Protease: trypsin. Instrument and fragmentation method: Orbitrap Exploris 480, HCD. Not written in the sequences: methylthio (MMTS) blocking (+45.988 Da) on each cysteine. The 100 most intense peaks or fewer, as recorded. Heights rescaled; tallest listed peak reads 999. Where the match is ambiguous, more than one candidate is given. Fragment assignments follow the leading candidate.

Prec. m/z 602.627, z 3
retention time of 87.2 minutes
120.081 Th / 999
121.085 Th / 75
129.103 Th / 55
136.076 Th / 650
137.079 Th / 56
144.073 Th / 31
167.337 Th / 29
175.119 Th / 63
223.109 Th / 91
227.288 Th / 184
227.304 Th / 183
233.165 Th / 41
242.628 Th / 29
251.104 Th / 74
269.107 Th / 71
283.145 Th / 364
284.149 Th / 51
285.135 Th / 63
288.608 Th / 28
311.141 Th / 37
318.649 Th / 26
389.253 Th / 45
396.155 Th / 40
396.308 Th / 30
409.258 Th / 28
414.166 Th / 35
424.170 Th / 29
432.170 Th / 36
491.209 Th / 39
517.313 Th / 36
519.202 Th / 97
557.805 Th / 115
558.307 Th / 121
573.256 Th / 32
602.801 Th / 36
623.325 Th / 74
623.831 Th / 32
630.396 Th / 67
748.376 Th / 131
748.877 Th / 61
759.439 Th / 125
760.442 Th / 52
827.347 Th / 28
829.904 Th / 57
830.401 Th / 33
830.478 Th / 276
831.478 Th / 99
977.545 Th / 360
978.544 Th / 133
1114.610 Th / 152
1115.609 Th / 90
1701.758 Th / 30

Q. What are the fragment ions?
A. 175.119 = y1; 389.253 = y3; 517.313 = y4; 630.396 = y5; 759.439 = y6; 830.478 = y7; 977.545 = y8; 1114.610 = y9; 557.805 = y9++; 623.325 = y10++; 748.376 = y12++; 829.904 = y13++; 311.141 = b2; 283.145 = a2; 223.109 = YS-CO internal; 251.104 = YS internal; 269.107 = MH internal; 285.135 = HF internal; 396.155 = YSY-H2O internal; 414.166 = YSY internal; 432.170 = YMH internal; 519.202 = SYMH internal; 120.081 = F immonium; 136.076 = Y immonium; 121.085 = F immonium isotope; 137.079 = Y immonium isotope; 284.149 = a2 isotope; 558.307 = y9++ isotope; 623.831 = y10++ isotope; 748.877 = y12++ isotope; 760.442 = y6 isotope; 830.401 = y13++ isotope; 831.478 = y7 isotope; 978.544 = y8 isotope; 1115.609 = y9 isotope

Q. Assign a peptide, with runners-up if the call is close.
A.
1. FYSYMHFAELQTLR | 99%

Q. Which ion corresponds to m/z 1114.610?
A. You are looking at y9 at m/z 1114.610, which corresponds to the last 9 residues (HFAELQTLR), charge 1+.